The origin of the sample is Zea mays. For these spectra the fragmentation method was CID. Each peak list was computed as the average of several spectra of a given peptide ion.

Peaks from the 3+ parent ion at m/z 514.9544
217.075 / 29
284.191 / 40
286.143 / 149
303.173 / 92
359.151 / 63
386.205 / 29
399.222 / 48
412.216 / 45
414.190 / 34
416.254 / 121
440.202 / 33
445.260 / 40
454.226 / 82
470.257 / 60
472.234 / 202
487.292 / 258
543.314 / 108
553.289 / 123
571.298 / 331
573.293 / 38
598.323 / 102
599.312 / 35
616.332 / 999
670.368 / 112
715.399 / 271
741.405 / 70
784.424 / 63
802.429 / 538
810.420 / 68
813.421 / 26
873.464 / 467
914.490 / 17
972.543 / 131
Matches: {"LATDAVVASVEALQR": "high"}
Modified residues: none
Chemical formula: C66H115N19O23
Monoisotopic mass: 1541.8413 Da
Backbone bonds with an ion: 9 of 14
Fragment ions: 217.08 is TD internal, 286.14 is y2-NH3, 303.17 is y2, 359.15 is ATDA internal, 416.25 is y3, 454.23 is b5-H2O, 472.23 is b5, 487.29 is y4, 543.31 is a6, 553.29 is b6-H2O, 571.30 is b6, 598.32 is y5-H2O, 599.31 is y5-NH3, 616.33 is y5, 670.37 is b7, 715.40 is y6, 741.41 is b8, 784.42 is y7-H2O, 802.43 is y7, 810.42 is b9-H2O, 873.46 is y8, 972.54 is y9